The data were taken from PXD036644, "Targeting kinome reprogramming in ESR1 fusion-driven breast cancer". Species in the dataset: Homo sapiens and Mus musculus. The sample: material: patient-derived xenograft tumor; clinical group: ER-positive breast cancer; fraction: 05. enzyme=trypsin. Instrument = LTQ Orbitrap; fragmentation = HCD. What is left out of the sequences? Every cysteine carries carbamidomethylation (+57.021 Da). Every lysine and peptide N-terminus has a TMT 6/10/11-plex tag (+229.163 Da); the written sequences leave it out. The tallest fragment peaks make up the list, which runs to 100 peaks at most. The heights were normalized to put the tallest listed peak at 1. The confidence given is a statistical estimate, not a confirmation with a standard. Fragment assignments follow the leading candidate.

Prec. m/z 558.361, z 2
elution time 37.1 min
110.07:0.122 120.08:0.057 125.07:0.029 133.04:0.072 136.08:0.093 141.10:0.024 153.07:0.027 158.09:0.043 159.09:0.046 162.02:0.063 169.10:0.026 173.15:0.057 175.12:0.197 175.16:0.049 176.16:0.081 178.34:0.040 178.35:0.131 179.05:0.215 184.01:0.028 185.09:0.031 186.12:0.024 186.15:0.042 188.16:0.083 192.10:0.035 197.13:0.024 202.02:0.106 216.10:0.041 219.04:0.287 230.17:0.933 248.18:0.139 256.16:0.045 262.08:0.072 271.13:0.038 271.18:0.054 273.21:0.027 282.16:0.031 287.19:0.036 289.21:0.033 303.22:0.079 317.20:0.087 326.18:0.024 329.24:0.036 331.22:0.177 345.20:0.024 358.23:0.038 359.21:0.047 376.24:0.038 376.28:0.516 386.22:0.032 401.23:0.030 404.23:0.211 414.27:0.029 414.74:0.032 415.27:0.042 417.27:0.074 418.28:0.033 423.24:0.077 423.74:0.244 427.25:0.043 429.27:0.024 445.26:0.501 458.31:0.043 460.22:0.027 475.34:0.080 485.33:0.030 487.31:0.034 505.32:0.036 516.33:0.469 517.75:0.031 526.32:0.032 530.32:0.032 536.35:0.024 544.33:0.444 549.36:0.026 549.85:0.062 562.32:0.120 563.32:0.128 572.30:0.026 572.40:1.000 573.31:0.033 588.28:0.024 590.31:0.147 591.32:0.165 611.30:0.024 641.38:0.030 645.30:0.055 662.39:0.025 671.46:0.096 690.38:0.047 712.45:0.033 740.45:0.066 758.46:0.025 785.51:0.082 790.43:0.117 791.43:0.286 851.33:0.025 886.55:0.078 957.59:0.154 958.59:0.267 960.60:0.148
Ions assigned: 230.17 is cleaved tag, 287.19 is b1, 376.28 is y1, 415.27 is y6++, 475.34 is y2, 487.31 is b3, 516.33 is a4, 526.32 is b4-H2O, 544.33 is b4, 549.36 is p-H2O++, 549.85 is p-NH3++, 572.40 is y3, 641.38 is b5, 712.45 is a6, 740.45 is b6
Proposed sequence: GSLGPVK (confidence 55%)